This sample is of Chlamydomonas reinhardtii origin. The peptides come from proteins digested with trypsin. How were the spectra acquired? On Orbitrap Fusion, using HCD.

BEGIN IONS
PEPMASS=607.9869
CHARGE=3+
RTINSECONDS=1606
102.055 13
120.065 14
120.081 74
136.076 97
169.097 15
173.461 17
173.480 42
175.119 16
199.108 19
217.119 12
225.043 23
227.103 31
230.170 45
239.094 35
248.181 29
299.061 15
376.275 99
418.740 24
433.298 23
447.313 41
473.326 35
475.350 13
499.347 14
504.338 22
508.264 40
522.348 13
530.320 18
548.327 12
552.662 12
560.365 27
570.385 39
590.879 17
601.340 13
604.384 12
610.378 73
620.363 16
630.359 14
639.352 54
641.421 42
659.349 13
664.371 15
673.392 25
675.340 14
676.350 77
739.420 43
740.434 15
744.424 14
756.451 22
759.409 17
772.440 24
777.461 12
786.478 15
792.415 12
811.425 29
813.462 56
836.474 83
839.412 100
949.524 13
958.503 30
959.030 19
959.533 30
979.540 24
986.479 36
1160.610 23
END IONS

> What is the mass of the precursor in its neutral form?
Mass (neutral) 1820.939 Da, computed as (m/z − 1.00728) × 3.

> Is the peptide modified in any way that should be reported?
The answer is yes: a TMT 6/10/11-plex tag on the N-terminus and a TMT 6/10/11-plex tag on K11.

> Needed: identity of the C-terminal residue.
Lysine, written K.

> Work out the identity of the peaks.
- 102.055: imm. E
- 120.081: imm. F
- 136.076: imm. Y
- 169.097: int PA
- 199.108: int PE-CO
- 227.103: int PE
- 230.170: whole tag
- 376.275: y1
- 418.740: y5++
- 447.313: y2
- 508.264: b2
- 610.378: y3
- 676.350: b4
- 739.420: y4
- 836.474: y5
- 839.412: b5
- 986.479: b6

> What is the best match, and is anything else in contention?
{"(+229.16)-YDPAYFPEYAK(+229.16)": 0.99}